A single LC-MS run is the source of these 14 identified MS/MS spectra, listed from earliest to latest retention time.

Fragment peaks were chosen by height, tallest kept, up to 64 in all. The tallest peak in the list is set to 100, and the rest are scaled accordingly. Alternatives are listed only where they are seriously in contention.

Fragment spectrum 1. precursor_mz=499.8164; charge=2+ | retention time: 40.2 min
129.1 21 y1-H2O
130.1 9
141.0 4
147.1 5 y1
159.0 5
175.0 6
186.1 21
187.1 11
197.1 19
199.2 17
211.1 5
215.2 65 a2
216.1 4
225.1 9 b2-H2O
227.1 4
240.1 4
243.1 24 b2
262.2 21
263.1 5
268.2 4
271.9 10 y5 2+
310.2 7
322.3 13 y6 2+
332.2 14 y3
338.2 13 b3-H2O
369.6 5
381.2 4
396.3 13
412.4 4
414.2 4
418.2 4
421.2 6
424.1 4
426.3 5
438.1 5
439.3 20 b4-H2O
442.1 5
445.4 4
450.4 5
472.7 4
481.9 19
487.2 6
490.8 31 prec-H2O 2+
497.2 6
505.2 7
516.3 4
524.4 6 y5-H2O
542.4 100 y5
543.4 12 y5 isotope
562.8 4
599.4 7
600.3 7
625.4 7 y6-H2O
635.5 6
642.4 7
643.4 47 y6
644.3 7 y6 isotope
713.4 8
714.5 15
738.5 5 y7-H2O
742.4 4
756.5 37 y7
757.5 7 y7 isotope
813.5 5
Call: ELLTPLGKK
Confidence in the match: 0.99
Mods: none | Matched intensity: 59% | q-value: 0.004

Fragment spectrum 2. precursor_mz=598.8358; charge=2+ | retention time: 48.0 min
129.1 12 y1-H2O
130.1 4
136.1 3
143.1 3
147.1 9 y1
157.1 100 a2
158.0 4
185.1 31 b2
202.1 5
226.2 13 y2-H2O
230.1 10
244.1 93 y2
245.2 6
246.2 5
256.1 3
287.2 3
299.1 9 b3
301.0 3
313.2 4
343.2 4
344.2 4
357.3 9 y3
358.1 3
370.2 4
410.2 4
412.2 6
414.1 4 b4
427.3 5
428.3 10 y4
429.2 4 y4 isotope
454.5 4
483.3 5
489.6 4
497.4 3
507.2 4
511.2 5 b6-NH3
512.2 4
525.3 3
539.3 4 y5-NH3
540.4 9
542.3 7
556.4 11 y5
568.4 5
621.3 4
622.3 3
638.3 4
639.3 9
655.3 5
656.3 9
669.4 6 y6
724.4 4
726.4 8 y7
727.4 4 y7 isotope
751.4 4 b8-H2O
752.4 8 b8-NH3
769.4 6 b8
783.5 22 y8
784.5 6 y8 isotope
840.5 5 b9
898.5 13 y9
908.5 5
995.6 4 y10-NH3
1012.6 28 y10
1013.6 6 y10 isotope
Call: AINDGGLQAIPK
Confidence in the match: 0.99
Mods: none | Matched intensity: 71% | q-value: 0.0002

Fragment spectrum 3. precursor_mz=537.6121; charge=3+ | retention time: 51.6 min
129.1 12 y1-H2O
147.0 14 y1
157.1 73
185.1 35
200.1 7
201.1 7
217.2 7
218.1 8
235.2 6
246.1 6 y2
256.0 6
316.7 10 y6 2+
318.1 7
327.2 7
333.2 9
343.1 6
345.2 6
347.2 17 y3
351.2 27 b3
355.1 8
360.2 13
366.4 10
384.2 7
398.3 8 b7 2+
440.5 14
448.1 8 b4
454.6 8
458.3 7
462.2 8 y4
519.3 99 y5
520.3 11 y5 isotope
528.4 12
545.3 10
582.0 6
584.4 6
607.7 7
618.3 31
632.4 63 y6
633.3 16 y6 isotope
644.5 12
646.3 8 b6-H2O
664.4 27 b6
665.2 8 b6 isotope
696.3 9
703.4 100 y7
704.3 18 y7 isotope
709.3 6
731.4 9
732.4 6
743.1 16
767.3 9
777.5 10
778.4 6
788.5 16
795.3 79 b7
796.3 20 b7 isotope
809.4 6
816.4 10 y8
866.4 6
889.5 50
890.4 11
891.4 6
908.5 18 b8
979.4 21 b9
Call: VNHPSEMIAIGDTVK
Confidence in the match: 0.99
Mods: none | Matched intensity: 55% | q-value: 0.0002

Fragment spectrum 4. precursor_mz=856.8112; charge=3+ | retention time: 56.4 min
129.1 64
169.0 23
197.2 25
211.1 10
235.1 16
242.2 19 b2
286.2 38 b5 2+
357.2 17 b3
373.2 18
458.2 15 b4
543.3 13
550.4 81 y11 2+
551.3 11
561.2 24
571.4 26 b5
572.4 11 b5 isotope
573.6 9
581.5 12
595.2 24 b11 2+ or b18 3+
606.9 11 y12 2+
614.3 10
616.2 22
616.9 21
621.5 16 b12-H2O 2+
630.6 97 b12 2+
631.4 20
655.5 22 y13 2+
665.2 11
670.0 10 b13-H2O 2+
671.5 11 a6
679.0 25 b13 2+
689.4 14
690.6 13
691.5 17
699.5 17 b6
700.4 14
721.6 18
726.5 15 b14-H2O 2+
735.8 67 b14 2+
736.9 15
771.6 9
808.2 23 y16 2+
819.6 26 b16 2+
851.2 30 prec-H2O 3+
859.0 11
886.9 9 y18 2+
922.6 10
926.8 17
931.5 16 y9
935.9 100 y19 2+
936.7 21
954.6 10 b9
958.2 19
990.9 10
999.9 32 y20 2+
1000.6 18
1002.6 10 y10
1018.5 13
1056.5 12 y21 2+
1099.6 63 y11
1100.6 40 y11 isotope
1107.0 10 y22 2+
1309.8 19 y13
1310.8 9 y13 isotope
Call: IKDTLKPGTPHAPLPAGSEELALGR
Confidence in the match: 0.99
Mods: none | Matched intensity: 64% | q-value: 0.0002

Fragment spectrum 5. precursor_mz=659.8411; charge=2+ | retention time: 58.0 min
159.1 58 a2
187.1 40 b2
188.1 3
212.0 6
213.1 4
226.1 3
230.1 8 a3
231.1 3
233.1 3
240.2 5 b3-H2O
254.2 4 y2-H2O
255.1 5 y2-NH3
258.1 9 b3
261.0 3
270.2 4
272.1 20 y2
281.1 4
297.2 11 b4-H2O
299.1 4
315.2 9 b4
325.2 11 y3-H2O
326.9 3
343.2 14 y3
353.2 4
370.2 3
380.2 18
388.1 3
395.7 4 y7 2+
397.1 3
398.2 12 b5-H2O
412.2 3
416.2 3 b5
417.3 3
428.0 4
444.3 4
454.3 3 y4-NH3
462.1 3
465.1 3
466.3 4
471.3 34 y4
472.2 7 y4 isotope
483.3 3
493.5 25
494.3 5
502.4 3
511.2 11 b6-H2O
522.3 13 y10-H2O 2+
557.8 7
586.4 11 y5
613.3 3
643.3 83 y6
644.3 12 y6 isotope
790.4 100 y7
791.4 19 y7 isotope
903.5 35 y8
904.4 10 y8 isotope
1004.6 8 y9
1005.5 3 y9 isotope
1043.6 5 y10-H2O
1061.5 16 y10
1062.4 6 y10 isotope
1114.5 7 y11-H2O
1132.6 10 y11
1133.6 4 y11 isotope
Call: SVAGTLFGDQAPR
Confidence in the match: 0.99
Mods: none | Matched intensity: 81% | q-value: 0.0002

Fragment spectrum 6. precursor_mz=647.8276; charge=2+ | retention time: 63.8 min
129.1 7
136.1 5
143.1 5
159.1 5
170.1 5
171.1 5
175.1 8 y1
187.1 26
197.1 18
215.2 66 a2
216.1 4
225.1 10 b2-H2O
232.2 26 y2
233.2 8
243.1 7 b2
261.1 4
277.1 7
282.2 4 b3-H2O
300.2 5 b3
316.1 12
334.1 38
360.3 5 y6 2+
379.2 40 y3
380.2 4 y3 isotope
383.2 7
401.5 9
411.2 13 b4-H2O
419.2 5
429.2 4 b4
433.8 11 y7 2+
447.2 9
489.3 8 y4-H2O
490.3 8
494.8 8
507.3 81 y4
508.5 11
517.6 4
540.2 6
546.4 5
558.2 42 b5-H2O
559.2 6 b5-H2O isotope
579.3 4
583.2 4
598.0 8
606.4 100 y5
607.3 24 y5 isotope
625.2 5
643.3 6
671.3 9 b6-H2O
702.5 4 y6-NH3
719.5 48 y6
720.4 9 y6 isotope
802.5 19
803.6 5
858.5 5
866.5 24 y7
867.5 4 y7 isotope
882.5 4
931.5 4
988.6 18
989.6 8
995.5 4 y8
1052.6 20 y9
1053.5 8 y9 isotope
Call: EIGEM(+15.99)IVQFGR
Confidence in the match: 0.99
Mods: oxidation on M5 | Matched intensity: 66% | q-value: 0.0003

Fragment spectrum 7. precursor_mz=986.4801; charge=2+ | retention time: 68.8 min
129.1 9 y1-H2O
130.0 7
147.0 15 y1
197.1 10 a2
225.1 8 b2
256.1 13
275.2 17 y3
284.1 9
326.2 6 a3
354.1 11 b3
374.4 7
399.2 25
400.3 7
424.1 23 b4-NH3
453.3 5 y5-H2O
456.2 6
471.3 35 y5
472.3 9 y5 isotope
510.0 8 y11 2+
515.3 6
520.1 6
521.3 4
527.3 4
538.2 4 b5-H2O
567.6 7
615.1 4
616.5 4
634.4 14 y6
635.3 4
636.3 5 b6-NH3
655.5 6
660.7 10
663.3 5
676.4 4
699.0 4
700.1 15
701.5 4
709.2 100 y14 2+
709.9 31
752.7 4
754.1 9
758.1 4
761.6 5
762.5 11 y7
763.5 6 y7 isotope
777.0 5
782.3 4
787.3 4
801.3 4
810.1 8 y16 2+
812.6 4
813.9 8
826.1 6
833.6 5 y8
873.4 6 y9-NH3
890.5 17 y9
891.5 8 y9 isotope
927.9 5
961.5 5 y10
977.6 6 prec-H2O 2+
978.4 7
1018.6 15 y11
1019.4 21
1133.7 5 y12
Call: (-17.03)-QLESDPWDGAGAKYPVGAK
Confidence in the match: 0.99
Mods: cyclisation to pyroglutamate on the N-terminus | Matched intensity: 57% | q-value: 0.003

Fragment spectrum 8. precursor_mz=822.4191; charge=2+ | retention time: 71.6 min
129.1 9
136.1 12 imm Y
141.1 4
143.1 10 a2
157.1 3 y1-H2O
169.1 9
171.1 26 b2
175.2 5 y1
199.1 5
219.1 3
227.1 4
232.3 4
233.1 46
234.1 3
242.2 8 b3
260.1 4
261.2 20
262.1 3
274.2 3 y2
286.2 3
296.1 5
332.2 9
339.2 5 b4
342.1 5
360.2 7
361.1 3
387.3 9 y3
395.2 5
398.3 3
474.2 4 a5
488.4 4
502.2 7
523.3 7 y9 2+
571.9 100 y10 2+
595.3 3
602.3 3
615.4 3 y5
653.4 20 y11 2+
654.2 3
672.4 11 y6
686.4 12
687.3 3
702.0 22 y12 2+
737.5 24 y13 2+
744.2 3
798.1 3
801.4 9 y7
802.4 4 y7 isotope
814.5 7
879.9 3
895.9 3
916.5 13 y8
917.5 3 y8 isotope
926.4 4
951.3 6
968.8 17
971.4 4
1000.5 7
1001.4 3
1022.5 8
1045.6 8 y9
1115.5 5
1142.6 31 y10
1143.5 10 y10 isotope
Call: AVAPYPEDEGLDLVR
Confidence in the match: 0.99
Mods: none | Matched intensity: 57% | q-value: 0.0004

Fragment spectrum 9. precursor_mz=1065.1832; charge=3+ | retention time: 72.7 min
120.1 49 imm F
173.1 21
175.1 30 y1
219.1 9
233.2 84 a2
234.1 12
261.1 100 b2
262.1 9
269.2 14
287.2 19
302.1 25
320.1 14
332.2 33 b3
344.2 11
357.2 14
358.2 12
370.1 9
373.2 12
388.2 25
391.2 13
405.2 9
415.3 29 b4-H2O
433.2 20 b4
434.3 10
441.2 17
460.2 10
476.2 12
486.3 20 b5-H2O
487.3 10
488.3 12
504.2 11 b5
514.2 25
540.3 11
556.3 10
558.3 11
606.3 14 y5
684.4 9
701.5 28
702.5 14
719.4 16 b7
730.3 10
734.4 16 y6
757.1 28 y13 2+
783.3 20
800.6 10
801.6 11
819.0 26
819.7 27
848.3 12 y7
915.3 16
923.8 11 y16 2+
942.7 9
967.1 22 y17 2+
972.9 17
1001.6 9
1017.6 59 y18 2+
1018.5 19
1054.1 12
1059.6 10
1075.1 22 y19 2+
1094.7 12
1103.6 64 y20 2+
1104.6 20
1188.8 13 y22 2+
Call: LFATANTVGLGDTSGLYHGTQQINQGQMDR
Confidence in the match: 0.99
Mods: none | Matched intensity: 51% | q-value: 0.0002

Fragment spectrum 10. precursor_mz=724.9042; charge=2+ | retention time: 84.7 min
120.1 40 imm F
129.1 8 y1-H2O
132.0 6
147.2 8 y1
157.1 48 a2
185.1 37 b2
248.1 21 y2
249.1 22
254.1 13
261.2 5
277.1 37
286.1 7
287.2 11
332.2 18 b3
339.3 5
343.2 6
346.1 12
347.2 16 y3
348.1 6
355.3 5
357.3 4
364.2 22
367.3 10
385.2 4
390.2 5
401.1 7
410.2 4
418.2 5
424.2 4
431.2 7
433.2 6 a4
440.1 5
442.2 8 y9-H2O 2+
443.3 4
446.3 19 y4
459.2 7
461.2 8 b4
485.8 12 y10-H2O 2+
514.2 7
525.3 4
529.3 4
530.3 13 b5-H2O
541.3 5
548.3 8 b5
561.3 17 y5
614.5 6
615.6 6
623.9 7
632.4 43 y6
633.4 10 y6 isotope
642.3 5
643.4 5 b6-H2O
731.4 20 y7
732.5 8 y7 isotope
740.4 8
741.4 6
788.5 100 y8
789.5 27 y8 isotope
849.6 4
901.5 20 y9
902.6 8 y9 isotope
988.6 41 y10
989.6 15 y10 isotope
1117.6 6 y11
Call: AIFESLGVADVVTK
Confidence in the match: 0.99
Mods: none | Matched intensity: 67% | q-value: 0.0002

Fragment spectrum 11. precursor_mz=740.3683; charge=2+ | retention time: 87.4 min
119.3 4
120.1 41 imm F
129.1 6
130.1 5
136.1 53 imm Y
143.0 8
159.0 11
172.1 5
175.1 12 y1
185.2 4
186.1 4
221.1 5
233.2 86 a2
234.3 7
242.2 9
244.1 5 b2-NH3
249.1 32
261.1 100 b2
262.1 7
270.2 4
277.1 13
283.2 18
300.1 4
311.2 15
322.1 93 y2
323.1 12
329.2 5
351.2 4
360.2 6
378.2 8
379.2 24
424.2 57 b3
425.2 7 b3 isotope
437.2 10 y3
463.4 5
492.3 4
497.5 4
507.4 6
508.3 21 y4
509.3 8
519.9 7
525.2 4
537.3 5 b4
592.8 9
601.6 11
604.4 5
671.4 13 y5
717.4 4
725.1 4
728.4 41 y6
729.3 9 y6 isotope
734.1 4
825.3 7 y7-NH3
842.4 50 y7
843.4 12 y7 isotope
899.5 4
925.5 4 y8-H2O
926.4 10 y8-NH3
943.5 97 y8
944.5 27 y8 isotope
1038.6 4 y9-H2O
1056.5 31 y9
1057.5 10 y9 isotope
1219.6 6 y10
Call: LFYLTNGYADFR
Confidence in the match: 0.99
Mods: none | Matched intensity: 73% | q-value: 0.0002

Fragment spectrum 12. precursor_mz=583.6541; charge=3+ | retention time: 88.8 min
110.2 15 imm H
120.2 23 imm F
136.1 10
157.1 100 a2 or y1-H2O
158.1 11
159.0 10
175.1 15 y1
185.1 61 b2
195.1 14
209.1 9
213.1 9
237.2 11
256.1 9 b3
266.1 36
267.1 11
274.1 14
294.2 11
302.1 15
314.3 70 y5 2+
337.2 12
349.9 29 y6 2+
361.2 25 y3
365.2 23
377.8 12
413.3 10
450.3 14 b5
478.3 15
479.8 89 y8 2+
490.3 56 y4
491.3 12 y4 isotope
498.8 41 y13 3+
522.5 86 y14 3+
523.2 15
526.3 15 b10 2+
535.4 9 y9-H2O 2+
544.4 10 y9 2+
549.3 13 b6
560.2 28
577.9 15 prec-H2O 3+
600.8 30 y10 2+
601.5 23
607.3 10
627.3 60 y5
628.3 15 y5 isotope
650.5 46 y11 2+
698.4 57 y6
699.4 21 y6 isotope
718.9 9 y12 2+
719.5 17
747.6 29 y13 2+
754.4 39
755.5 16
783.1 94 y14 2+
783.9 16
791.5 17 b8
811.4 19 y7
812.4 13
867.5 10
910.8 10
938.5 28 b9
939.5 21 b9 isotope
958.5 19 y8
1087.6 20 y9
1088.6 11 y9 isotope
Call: AIAGHVIEFLAHEVSR
Confidence in the match: 0.99
Mods: none | Matched intensity: 74% | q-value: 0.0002

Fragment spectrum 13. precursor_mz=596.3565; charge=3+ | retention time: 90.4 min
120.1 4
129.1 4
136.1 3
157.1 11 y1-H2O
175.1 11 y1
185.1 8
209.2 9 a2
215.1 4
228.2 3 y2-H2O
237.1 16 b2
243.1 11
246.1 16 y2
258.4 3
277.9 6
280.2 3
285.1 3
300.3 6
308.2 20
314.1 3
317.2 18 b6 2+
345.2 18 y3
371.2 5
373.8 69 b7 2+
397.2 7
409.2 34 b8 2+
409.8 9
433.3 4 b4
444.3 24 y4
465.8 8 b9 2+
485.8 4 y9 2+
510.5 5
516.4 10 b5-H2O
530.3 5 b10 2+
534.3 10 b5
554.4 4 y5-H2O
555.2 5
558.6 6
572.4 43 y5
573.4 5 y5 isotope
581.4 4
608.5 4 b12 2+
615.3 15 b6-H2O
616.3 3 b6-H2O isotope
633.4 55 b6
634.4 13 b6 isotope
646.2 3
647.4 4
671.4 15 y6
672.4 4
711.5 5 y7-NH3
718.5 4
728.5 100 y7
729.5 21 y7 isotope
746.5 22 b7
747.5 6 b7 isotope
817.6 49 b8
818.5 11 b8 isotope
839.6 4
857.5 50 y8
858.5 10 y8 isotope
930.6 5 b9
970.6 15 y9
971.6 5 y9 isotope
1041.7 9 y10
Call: HVPVTVLALEGVQVVAR
Confidence in the match: 0.99
Mods: none | Matched intensity: 84% | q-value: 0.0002

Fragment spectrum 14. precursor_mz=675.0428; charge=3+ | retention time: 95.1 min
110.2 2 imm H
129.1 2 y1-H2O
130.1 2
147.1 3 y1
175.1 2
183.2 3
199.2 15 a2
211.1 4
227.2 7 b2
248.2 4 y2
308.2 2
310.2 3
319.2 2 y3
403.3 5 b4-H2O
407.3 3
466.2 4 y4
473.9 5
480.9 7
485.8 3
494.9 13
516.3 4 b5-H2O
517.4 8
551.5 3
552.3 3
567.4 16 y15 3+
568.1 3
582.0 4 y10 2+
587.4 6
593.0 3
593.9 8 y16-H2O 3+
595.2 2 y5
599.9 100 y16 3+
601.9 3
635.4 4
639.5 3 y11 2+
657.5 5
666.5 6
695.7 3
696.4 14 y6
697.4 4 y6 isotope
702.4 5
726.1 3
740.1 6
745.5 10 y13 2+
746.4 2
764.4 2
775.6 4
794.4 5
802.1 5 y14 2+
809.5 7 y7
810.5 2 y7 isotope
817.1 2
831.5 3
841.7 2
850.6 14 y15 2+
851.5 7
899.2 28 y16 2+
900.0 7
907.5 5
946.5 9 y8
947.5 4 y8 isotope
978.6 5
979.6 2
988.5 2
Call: ILPPLVIDESHITEFATK
Confidence in the match: 0.99
Mods: none | Matched intensity: 64% | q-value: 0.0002

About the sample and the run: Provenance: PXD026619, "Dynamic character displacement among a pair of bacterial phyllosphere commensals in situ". Species in the dataset: Rhizobium sp. Leaf68 and Sphingomonas sp. Leaf257. enzyme=trypsin. MS instrument: Orbitrap Fusion | fragmentation: HCD. Fragment m/z values are accurate only to about 0.5.